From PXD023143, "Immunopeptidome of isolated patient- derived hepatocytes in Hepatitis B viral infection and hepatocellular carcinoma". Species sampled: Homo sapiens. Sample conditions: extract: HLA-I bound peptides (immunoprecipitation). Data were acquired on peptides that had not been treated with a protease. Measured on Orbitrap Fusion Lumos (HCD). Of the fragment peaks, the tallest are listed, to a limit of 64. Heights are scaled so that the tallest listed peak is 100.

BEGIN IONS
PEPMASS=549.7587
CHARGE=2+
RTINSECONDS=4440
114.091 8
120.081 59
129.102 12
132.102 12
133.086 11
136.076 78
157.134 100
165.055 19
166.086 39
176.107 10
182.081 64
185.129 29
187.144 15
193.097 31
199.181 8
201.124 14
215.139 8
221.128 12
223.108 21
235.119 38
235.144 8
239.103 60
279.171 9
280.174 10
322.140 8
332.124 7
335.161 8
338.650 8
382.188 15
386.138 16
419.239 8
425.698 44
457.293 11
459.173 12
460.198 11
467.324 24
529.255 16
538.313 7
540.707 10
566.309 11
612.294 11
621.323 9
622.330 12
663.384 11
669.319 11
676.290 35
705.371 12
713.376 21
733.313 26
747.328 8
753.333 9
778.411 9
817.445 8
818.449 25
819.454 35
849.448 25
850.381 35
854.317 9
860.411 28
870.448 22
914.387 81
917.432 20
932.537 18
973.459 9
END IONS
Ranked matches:
1. ALPHFFM[+15.9949]GY, probability 99%
Theoretical neutral mass: 1097.5004 Da | Error: +2.2 ppm | Share of listed intensity explained: 53% | Bond coverage: 6 of 8 | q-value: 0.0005
Explained peaks:
| m/z | ion |
|---|---|
| 157.134 | a(2) |
| 914.387 | y(7) |
| 136.076 | immonium Y |
| 182.081 | y(1) |
| 239.103 | y(2) |
| 120.081 | immonium F |
| 235.119 | internal PH |
| 676.290 | internal PHFFM[+15.9949] |
| 185.129 | b(2) |
| 860.411 | b(7) |
| 733.313 | internal PHFFM[+15.9949]G |
| 713.376 | b(6) |
| 917.432 | b(8) |
| 529.255 | internal PHFF |
| 386.138 | y(3) |
| 382.188 | internal PHF |
| 566.309 | b(5) |
| 753.333 | y(6)-CH4SO |
| 419.239 | b(4) |
| 322.140 | y(3)-CH4SO |
| 538.313 | a(5) |